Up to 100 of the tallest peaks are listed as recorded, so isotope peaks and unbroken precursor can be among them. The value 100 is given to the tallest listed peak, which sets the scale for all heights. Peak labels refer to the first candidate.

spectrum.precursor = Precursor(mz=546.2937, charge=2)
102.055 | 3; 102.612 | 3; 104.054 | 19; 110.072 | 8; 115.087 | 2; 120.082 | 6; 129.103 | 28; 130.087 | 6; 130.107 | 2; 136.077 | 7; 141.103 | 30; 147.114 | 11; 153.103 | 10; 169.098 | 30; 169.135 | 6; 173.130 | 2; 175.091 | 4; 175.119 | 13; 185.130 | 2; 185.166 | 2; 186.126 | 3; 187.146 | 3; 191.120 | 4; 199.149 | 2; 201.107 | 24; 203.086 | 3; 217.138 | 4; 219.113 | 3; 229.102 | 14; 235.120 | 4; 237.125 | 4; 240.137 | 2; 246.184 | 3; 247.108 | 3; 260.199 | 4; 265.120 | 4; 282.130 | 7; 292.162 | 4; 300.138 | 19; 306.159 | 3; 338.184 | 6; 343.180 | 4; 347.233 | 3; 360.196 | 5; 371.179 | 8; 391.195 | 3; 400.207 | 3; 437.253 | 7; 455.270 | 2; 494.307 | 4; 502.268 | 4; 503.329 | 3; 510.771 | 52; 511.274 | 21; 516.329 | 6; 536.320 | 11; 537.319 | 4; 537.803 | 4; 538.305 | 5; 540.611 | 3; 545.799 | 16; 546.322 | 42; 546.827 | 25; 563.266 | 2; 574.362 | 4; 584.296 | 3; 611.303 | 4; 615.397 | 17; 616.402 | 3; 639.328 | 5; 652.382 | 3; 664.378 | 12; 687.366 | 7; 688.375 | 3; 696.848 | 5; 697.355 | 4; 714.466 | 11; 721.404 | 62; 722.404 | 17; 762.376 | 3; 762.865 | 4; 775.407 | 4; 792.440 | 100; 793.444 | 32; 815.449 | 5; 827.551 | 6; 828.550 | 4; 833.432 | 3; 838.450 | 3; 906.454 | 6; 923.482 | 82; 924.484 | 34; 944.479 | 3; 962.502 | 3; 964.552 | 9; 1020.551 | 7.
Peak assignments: 104.054: M immonium; 136.077: Y immonium; 141.103: a2; 169.098: b2; 175.091: internal-MA-CO; 175.119: y1; 201.107: internal-PM-CO; 203.086: internal-MA; 229.102: internal-PM; 282.130: b3-H2O; 300.138: b3; 338.184: y2; 343.180: a4; 371.179: b4; 437.253: y3; 510.771: y9(2+); 511.274: y9(2+)+i; 536.320: y4; 537.319: y4+i; 664.378: y5; 721.404: y6; 722.404: y6+i; 775.407: y7-NH3; 792.440: y7; 793.444: y7+i; 906.454: y8-NH3; 923.482: y8; 924.484: y8+i
Top candidate: APMAGQVVYR (confidence 99%)
Calculated mass: 1090.5593 Da
Mass error: +12.4 ppm
Matched intensity: 62%
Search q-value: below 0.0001
Source protein: Phosphatidylserine decarboxylase proenzyme (psd, A0A8S0XWQ0)
Residues: 101-110

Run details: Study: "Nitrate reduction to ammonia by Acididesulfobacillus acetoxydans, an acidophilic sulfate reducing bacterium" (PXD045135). Derived from Acididesulfobacillus acetoxydans. Recorded for this sample: strain: DSM 29876; material: cells; medium: anoxic basal medium with glycerol and yeast extract; time: mid-exponential phase; treatment: nitrate as electron acceptor (20 mM nitrate). The proteins were cleaved with trypsin. Fragmentation: HCD; instrument: Orbitrap Exploris 480.